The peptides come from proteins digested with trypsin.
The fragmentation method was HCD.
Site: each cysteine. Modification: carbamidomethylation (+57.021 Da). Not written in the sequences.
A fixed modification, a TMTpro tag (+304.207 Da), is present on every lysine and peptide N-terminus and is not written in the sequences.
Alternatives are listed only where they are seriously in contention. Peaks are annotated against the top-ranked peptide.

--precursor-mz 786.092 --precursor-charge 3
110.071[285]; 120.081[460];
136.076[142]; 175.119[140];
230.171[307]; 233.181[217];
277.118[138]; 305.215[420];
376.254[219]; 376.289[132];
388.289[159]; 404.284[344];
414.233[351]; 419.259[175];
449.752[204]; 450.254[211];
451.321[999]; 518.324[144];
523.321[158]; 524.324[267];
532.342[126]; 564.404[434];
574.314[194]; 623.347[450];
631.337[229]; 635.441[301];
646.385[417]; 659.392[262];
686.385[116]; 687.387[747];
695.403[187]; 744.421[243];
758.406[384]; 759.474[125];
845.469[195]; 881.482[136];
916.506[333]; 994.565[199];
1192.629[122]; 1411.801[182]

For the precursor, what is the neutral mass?
Mass (neutral) 2355.254 Da, computed as (m/z − 1.00728) × 3.

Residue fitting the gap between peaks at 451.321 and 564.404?
The observed gap, 113.083, agrees with the residue mass of leucine or isoleucine (L/I), 113.084.

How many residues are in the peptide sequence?
Peptide length = 17 residues.

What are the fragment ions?
| m/z | ion |
|---|---|
| 120.081 | imm(F) |
| 305.215 | cleaved tag |
| 451.321 | y1 |
| 564.404 | y2 |
| 574.314 | b3 |
| 631.337 | b4 |
| 635.441 | y3 |
| 744.421 | b5 |
| 845.469 | b6 |
| 916.506 | b7 |

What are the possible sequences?
GPDGLTAFEATDNQAIK, confident